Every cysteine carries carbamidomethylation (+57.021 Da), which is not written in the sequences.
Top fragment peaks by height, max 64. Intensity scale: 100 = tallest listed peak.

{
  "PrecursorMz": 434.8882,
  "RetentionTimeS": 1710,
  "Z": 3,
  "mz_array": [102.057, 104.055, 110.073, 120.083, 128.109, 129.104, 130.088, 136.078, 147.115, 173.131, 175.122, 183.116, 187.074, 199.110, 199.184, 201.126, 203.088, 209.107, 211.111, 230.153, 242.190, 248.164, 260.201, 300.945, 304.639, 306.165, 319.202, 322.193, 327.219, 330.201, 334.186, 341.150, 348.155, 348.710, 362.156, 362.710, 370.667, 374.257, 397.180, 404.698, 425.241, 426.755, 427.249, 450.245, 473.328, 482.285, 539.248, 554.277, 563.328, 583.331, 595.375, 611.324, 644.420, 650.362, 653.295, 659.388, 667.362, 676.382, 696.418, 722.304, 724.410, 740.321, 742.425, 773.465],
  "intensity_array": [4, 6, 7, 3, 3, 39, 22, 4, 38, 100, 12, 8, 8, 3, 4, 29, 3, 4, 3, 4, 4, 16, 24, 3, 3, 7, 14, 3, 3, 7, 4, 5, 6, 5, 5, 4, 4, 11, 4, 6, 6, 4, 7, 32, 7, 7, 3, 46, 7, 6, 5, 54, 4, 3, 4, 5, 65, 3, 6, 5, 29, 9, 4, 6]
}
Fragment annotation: 104.055: Imm-M | 110.073: Imm-H | 129.104: y1-18 | 130.088: y1-17 | 147.115: y1 | 230.153: y2-18 | 248.164: y2 | 319.202: y3 | 322.193: b3 | 362.156: b7-17^2 | 370.667: b7^2 | 450.245: y4 | 539.248: b5 | 563.328: y5 | 650.362: y6 | 653.295: b6 | 740.321: b7
Sequence: IAHGCNSIMATK
Est. probability: 99%
Formula: C53H91N17O17S2 | Calculated monoisotopic mass: 1301.6220 Da | Error: +15.9 ppm | Intensity explained: 28% | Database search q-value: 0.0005 | Neutral mass: 1301.643 Da | Specificity: one end was not made by the enzyme | Residues the ladder does not order: I1-H3, G4-C5

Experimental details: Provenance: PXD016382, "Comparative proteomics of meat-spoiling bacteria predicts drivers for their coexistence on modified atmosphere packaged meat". Experimental condition: material: bacterial cells; medium: meat simulation medium; time: exponential growth phase. Proteins were cut into peptides with trypsin. Measured on Q Exactive HF-X (HCD).